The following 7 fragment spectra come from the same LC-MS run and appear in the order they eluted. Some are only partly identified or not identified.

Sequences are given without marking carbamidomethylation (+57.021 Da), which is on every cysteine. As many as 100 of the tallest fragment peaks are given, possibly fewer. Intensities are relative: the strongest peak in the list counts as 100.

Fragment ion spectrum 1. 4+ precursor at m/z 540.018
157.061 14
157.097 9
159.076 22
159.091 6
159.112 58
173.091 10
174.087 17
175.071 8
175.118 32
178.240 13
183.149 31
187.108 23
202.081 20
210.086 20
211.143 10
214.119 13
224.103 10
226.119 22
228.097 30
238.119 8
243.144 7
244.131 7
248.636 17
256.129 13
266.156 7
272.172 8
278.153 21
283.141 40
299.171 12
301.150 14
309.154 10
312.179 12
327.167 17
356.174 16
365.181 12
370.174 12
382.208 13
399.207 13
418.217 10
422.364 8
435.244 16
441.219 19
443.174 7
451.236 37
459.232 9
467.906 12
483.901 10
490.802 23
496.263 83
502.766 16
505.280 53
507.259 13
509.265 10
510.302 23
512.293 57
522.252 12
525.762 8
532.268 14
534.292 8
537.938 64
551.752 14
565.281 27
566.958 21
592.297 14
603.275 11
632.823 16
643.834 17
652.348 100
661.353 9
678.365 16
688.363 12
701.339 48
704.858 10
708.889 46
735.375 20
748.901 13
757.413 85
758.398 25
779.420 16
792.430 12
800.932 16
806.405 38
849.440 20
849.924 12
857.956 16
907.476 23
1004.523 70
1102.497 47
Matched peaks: 652.35 is y12-H3PO4(2+), 757.41 is y14-H3PO4(2+), 496.26 is y4, 1004.52 is y9-H3PO4, 537.94 is y14(3+), 159.11 is SV-CO internal, 701.34 is y12(2+), 1102.50 is y9, 708.89 is y13-H3PO4(2+), 283.14 is y5-H3PO4(2+), 806.41 is y14(2+), 175.12 is y1, 183.15 is PL-CO internal, 228.10 is b3-H2O, 565.28 is y5-H3PO4, 187.11 is SV internal, 907.48 is y8-H3PO4, 510.30 is PLGNK internal, 226.12 is PQ internal, 159.08 is b2, 566.96 is y15(3+), 202.08 is NS internal, 174.09 is NS-CO internal, 327.17 is b4-H2O, 248.64 is y4(2+), 779.42 is y7-H3PO4, 857.96 is y16-H3PO4(2+), 800.93 is y15-H3PO4(2+), 502.77 is y9-H3PO4(2+), 678.37 is y6-H3PO4, 157.06 is SS-H2O internal, 301.15 is SVN internal, 551.75 is y9(2+), 214.12 is VN internal, 382.21 is PLGN internal, 399.21 is y3, 312.18 is y2, 849.92 is y15(2+), 211.14 is PL internal, 175.07 is SS internal, 243.14 is NK internal
Match: ASSVNSPLGNKPQTLS[Phospho]PSHR [very high, 99%]
Modified residues: phosphorylation on S16
Explained intensity: 63%
Protein: Zinc finger C2HC domain-containing protein 1A (Zc2hc1a, Q8BJH1)

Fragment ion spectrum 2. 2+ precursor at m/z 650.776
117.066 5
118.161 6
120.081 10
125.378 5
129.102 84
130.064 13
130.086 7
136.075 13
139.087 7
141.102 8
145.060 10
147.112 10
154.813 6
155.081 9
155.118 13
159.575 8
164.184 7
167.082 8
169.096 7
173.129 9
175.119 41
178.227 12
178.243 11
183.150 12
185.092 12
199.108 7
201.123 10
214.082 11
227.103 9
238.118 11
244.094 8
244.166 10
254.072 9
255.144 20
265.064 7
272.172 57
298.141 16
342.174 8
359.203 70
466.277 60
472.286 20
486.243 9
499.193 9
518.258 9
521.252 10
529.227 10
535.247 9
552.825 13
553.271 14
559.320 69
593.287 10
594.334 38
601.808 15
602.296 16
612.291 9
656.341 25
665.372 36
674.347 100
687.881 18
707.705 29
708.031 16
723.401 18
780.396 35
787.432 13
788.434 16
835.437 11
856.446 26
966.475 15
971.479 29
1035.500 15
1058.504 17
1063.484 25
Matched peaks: 674.35 is y6, 359.20 is y3, 559.32 is y5, 272.17 is y2, 175.12 is y1, 971.48 is y9-H3PO4, 856.45 is y8-H3PO4, 656.34 is y6-H2O, 472.29 is y4, 255.14 is y2-NH3, 1058.50 is y10-H3PO4, 787.43 is y7, 214.08 is b3-H2O, 145.06 is b2, 529.23 is b6-H3PO4, 486.24 is y9-H3PO4(2+), 342.17 is y3-NH3, 117.07 is a2
Match: GSSDS[Phospho]LDSLSPR [very high, 99%]
Modified residues: phosphorylation on S5
Explained intensity: 40%
Protein: Neurabin-1 (Ppp1r9a, H3BJD6)

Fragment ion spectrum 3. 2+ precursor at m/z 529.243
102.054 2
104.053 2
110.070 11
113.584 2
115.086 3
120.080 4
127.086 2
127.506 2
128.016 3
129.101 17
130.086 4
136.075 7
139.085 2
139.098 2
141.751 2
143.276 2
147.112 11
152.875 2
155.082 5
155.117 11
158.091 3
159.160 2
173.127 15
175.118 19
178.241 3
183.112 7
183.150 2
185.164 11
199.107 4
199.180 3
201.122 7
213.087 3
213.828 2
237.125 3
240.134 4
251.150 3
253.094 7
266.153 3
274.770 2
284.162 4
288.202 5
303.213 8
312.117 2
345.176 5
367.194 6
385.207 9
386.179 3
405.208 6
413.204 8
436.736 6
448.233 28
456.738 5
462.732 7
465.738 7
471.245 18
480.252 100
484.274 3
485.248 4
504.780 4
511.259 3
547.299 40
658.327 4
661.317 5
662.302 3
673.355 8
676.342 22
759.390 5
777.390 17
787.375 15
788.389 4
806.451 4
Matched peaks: 480.25 is p-H3PO4(2+), 547.30 is y4, 448.23 is y3, 676.34 is y5, 175.12 is y1, 777.39 is y6, 413.20 is b4-H3PO4, 183.11 is b2-H3PO4, 253.09 is a2, 436.74 is y7-H2O(2+), 288.20 is y2, 658.33 is y5-H2O, 284.16 is b3-H3PO4, 158.09 is y1-NH3, 102.05 is imm(E)
Match: S[Phospho]LTEVCLR [high, 95%]
Modified residues: phosphorylation on S1
Explained intensity: 48%
Protein: Proline-rich transmembrane protein 3 (Prrt3, Q6PE13)

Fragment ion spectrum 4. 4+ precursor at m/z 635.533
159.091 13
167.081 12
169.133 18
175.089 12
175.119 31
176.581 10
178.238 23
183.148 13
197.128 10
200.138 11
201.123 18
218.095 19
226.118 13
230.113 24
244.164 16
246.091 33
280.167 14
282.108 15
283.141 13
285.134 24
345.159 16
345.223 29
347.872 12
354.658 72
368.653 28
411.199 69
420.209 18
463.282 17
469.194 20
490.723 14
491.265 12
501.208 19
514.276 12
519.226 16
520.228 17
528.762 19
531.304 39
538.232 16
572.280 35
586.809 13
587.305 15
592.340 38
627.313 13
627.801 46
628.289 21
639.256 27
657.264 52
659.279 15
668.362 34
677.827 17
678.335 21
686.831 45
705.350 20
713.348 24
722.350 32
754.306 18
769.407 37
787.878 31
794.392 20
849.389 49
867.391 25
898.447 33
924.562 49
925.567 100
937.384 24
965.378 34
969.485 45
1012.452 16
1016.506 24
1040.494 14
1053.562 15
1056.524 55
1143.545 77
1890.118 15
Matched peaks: 1143.55 is y10, 1056.52 is y9, 657.26 is b6-H3PO4, 627.80 is y11-NH3(2+), 686.83 is y12(2+), 969.49 is y8, 531.30 is y4, 769.41 is y6, 572.28 is y10(2+), 668.36 is y5, 965.38 is b8, 898.45 is y7, 722.35 is y13(2+), 175.12 is y1, 787.88 is y14(2+), 345.22 is y3, 867.39 is b8-H3PO4, 713.35 is y13-H2O(2+), 937.38 is a8, 230.11 is TQ internal, 285.13 is b2, 678.34 is y12-H2O(2+) M+1, 528.76 is y9(2+), 501.21 is b4, 754.31 is b7-H3PO4, 677.83 is y12-H2O(2+), 159.09 is imm(W), 514.28 is y4-NH3
Match: FHDTSS[Phospho]PLMATQSSAETHWAVR [moderate, 75%]; else FHDTS[Phospho]SPLMATQSSAETHWAVR [very low, 25%]
Protein: Epidermal growth factor receptor substrate 15-like 1 (Eps15l1, Q60902)

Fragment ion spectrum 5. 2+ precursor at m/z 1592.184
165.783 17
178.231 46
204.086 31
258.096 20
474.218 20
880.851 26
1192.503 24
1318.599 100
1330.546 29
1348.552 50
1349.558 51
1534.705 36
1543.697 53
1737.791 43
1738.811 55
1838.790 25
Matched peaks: 1318.60 is y12, 1543.70 is y14, 1349.56 is b13-H3PO4 M+1, 1348.55 is b13-H3PO4, 1737.79 is y16, 1192.50 is b11
Match: SLTEMSSDFGHSS[Phospho]PPPQPPSMNSLSSENR [very low, 35%]; else SLTEMSSDFGHS[Phospho]SPPPQPPSMNSLSSENR [very low, 15%]; else S[Phospho]LTEMSSDFGHSSPPPQPPSMNSLSSENR [very low, 5%]; else none of these [low, 45%]

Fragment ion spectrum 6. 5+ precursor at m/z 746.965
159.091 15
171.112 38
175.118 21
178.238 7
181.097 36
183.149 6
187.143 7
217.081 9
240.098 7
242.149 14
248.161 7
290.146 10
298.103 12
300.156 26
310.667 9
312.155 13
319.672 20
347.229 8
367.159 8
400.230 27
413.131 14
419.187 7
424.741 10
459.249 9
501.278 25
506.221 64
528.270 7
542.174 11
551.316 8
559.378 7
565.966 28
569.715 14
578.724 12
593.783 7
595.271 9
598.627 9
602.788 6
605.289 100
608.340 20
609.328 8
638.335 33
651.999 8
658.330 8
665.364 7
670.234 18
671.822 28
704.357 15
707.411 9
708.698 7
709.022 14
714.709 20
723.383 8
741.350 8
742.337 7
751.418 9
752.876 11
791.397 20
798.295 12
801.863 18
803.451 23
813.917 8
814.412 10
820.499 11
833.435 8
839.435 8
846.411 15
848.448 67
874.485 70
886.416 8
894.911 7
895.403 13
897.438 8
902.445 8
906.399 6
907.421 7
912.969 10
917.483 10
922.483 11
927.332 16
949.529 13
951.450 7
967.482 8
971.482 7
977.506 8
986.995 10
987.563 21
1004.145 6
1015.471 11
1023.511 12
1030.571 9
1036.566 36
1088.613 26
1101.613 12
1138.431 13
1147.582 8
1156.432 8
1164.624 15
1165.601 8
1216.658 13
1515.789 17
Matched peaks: 605.29 is y5, 506.22 is y4, 175.12 is y1, 791.40 is y7, 801.86 is b14(2+), 704.36 is y6, 159.09 is imm(W), 242.15 is LAG internal, 752.88 is b14-H3PO4(2+), 1015.47 is b17(2+), 290.15 is y2, 902.45 is b16-H3PO4(2+), 951.45 is b16(2+), 419.19 is y3, 894.91 is b15(2+), 593.78 is b10-H2O(2+), 602.79 is b10(2+)
Match: KLSDHKLNST[Phospho]PDADWLQLKPLAGTDDSVVSEDR [low, 40%]; else KLS[Phospho]DHKLNSTPDADWLQLKPLAGTDDSVVSEDR [very low, 25%]; else KLSDHKLNS[Phospho]TPDADWLQLKPLAGTDDSVVSEDR [very low, 20%]
Protein: Zinc transporter ZIP10 (Slc39a10, Q6P5F6)

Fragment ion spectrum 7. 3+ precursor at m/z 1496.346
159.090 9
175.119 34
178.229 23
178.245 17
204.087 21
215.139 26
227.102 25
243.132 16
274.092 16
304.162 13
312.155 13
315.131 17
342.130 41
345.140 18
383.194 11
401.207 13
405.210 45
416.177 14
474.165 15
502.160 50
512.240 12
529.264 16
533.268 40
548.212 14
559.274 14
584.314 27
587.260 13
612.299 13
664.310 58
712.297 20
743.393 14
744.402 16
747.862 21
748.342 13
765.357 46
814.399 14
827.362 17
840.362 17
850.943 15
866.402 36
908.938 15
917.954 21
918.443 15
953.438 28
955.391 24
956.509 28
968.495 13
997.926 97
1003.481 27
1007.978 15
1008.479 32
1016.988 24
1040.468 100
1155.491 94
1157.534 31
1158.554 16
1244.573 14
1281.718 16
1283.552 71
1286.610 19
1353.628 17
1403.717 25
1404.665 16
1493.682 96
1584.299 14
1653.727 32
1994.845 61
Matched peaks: 1040.47 is y9, 997.93 is y17(2+), 1493.68 is y13, 1155.49 is y10, 1283.55 is y11, 1994.85 is y17, 664.31 is y5, 502.16 is PEDC internal, 765.36 is y6, 405.21 is y3, 342.13 is PED internal, 533.27 is y4, 866.40 is y7, 175.12 is y1, 1008.48 is b19-NH3(2+), 1653.73 is y14, 953.44 is y8, 215.14 is a2, 227.10 is PE internal, 1016.99 is b19(2+), 712.30 is PEDCPI internal, 1286.61 is b12-H2O, 345.14 is TDQ internal, 827.36 is y14(2+), 315.13 is DQA internal, 243.13 is b2, 1158.55 is b11-NH3, 1007.98 is b19-H2O(2+), 908.94 is b17-NH3(2+), 416.18 is TDQA internal, 548.21 is PSS[Phospho]PV internal, 401.21 is b4, 304.16 is y2, 383.19 is b4-H2O
Match: EIASPSS[Phospho]PVKVEVTITDQALESMPEDCPIQDSSTTMQTER [moderate, 65%]; else EIAS[Phospho]PSSPVKVEVTITDQALESMPEDCPIQDSSTTMQTER [very low, 15%]; else EIASPS[Phospho]SPVKVEVTITDQALESMPEDCPIQDSSTTMQTER [very low, 10%]
Protein: Ankyrin-2 (Ank2, Q8C8R3)

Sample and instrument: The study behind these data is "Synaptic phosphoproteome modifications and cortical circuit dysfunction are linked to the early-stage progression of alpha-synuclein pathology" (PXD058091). The biological material was derived from Mus musculus. Mice were injected in the cortex or striatum with mouse alpha-synuclein preformed fibrils (PFFs) or monomeric alpha-synuclein as control to model early synucleinopathy. Phosphoproteomics of sensorimotor cortex homogenates 3 months post-injection compares PFF- versus monomer-injected animals for each injection site. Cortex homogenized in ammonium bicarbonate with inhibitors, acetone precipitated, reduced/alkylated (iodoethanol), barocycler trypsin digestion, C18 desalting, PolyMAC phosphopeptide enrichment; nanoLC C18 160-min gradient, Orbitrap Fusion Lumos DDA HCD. Recorded for this sample: strain: C57; material: sensorimotor cortex homogenate; treatment: alpha-synuclein preformed fibrils; time: 3 months post-injection; extract: phosphopeptide enrichment (PolyMAC). Digestion enzyme: trypsin. These are HCD spectra acquired on Orbitrap Fusion Lumos.